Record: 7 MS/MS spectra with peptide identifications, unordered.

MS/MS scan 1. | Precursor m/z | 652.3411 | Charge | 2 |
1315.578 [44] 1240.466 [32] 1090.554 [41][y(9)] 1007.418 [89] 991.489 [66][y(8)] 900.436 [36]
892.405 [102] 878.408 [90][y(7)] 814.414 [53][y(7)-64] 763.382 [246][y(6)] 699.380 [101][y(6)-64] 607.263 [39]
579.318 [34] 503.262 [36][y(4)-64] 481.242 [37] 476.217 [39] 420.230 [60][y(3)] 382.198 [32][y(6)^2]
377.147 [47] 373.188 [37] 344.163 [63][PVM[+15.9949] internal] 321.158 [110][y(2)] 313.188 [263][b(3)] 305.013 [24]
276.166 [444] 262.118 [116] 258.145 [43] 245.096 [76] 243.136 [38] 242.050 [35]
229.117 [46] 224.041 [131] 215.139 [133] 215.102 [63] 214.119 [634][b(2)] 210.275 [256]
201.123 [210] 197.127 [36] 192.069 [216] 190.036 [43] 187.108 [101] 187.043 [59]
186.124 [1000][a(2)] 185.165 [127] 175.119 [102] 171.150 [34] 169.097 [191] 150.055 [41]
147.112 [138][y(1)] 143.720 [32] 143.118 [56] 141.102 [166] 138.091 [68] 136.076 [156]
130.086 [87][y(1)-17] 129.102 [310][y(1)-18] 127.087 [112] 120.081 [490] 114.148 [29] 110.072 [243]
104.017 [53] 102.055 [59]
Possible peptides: {"NVVIDPVM[+15.9949]VC[+71.0371]K": "90%"}
Protein match: Pyridoxine kinase (pdxK, P39610)

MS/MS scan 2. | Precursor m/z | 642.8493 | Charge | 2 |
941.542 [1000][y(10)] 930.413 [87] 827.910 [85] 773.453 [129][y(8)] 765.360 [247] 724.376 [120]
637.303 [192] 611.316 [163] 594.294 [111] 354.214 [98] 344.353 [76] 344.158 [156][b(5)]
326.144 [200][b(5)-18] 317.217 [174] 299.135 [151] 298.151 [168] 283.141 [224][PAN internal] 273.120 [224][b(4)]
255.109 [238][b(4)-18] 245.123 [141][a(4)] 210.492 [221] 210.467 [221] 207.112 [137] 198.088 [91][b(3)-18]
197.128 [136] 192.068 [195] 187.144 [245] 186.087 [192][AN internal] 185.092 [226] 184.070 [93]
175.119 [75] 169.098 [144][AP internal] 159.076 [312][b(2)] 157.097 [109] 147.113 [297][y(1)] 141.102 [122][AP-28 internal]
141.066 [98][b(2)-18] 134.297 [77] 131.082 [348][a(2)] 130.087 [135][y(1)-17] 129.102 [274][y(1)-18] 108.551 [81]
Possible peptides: {"SAGGAPANVSAAIAK": "90%"}
Protein match: Uncharacterized sugar kinase YdjE (ydjE, O34768)
Order not shown by the fragments: S1-A2, P6-A7, N8-A14

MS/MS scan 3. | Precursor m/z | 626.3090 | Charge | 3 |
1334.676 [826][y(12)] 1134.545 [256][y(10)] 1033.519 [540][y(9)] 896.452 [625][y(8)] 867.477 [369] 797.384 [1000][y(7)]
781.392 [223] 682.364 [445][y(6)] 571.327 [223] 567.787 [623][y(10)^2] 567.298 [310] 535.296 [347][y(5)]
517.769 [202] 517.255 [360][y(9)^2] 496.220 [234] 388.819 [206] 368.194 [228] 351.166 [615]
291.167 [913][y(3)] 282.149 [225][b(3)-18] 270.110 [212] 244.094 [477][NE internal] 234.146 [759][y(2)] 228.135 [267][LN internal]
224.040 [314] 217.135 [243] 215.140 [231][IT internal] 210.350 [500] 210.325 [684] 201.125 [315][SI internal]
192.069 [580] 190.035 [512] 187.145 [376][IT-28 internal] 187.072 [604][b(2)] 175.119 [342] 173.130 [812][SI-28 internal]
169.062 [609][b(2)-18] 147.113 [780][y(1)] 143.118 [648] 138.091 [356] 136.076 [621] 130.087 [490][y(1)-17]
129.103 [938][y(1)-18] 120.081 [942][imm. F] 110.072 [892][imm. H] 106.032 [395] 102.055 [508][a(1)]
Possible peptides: {"EGLNESITHVDFMIGSK": "99%"}
Protein match: Aminopeptidase AmpS (ampS, P39762)
Order not shown by the fragments: E1-G2, L3-E5, S6-I7, M13-I14

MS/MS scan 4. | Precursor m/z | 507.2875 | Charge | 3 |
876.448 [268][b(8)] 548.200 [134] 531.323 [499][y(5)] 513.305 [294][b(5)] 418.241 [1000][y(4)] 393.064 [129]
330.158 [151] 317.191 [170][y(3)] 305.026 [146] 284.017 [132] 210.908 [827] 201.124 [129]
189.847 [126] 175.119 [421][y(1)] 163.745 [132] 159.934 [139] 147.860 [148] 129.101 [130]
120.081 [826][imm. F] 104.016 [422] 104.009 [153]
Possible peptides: {"DKGVIFTDILTAAR": "90%"}
Protein match: Iron-sulfur cluster assembly protein SufD (sufD, O32165)
Order not shown by the fragments: D1-I5, F6-D8

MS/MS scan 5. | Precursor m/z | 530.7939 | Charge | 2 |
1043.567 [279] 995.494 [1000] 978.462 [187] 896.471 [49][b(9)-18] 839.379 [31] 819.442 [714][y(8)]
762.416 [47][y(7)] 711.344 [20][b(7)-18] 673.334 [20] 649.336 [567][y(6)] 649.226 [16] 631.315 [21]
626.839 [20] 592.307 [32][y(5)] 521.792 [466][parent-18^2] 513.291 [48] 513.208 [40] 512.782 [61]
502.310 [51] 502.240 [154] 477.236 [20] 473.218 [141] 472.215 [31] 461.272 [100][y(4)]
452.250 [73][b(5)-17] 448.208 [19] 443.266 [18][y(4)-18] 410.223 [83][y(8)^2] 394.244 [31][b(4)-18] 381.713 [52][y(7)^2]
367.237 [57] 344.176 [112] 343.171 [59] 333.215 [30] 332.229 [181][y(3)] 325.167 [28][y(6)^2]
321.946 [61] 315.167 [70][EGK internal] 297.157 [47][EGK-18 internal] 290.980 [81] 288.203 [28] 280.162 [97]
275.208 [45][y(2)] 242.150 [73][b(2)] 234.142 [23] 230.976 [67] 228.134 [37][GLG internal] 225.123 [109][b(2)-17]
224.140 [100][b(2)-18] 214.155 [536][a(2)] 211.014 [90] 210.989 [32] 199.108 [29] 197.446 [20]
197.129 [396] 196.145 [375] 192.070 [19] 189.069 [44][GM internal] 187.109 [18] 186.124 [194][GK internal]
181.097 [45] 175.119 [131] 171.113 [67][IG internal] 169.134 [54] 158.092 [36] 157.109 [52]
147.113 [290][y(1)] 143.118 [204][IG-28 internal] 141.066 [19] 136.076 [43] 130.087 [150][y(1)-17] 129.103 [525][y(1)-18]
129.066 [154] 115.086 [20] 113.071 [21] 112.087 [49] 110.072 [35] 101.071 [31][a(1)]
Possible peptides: {"QIGLGMEGKK": "99%"}
Protein match: Transcription-repair-coupling factor (mfd, P37474)
Order not shown by the fragments: Q1-I2

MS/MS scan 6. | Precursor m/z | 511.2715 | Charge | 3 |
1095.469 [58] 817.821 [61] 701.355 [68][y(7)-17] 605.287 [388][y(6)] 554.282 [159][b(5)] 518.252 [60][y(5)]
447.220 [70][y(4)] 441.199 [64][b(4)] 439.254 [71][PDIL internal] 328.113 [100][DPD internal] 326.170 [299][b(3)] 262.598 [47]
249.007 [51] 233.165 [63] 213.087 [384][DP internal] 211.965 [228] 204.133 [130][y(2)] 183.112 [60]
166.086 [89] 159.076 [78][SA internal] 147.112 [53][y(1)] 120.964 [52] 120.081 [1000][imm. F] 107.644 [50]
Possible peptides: {"IDPDILFISANEGK": "99%"}
Protein match: Fe(3+)-citrate-binding protein YfmC (yfmC, O34348)
Order not shown by the fragments: I1-P3, L6-I8, N11-E12

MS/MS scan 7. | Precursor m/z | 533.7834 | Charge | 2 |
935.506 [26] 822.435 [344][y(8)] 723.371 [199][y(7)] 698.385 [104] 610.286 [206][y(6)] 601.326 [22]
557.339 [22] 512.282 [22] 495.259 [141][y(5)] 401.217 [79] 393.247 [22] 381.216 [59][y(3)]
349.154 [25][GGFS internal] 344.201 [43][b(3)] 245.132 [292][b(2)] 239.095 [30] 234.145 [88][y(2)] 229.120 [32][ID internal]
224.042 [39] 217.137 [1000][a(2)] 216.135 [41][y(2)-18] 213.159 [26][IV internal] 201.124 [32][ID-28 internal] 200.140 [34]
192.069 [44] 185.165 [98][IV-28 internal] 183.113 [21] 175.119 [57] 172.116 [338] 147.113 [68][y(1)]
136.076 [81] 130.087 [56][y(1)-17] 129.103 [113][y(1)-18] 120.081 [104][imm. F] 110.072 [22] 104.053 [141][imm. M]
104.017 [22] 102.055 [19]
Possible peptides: {"MIVIDGGFSK": "99%"}
Protein match: Fructose-1,6-bisphosphatase class 3 (fbp, Q45597)
Order not shown by the fragments: M1-I2

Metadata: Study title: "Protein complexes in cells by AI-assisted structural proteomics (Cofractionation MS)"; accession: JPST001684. The analysed material came from Bacillus subtilis subsp. subtilis str. 168. The digesting enzyme was trypsin. The experiment used Q Exactive as its mass spectrometer.